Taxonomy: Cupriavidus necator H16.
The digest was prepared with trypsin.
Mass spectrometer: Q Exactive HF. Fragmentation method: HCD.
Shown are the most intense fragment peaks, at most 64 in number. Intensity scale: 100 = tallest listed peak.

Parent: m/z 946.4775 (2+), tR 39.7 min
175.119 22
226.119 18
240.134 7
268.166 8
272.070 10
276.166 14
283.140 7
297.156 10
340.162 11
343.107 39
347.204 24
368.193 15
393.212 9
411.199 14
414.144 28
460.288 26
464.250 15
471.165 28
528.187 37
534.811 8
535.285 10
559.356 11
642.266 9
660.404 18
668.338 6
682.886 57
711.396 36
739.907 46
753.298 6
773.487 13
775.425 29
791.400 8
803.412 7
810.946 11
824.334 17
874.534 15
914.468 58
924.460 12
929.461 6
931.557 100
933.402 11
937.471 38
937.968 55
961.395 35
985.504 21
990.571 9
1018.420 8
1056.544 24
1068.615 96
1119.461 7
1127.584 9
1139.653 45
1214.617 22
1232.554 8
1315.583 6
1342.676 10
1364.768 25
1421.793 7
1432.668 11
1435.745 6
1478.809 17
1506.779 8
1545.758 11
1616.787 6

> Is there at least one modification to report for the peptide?
Yes, modified as follows: carbamidomethylation on C1 and ammonia loss on Q2.

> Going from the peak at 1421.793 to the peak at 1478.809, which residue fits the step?
Observed difference: 57.016. Matching residue: glycine (G). Residue mass: 57.021.

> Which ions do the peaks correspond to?
y1 +R 175.119; y2 +T 276.166; y3 +A 347.204; y4 +L 460.288; y5 +V 559.356; y6 +T 660.404; y7 +L 773.487; y8 +T 874.534; y9 +G 931.557; y10 +H 1068.615; y10++ 534.811; y11 +A 1139.653; y13 +PQ 1364.768; y13++ 682.886; y14 +G 1421.793; y14++ 711.396; y15 +G 1478.809; y15++ 739.907; y16++ +A 775.425; y17++ +A 810.946; b2 +C[Carbamidomethyl]Q[Ammonia-loss] 272.070; b3 +A 343.107; b4 +A 414.144; b5 +G 471.165; b6 +G 528.187; b8 +PQ 753.298; b9 +A 824.334; b10 +H 961.395; b11 +G 1018.420; b12 +T 1119.461; b13 +L 1232.554; b15 +TV 1432.668; b16 +L 1545.758; b17 +A 1616.787; b14-H2O 1315.583; a10 933.402; precursor-H2O++ 937.471; precursor-NH3++ 937.968; int PQ 226.119; int GPQ 283.140; int PQA 297.156; int GGPQ 340.162

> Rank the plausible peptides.
1. C[Carbamidomethyl]Q[Ammonia-loss]AAGGPQAHGTLTVLATR [90%]

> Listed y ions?
y1, y2, y3, y4, y5, y6, y7, y8, y9, y10, y11, y13, y14, y15, y16 and y17.

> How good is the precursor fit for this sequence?
Referenced to the computed m/z of 946.4758, the error is +1.8 ppm.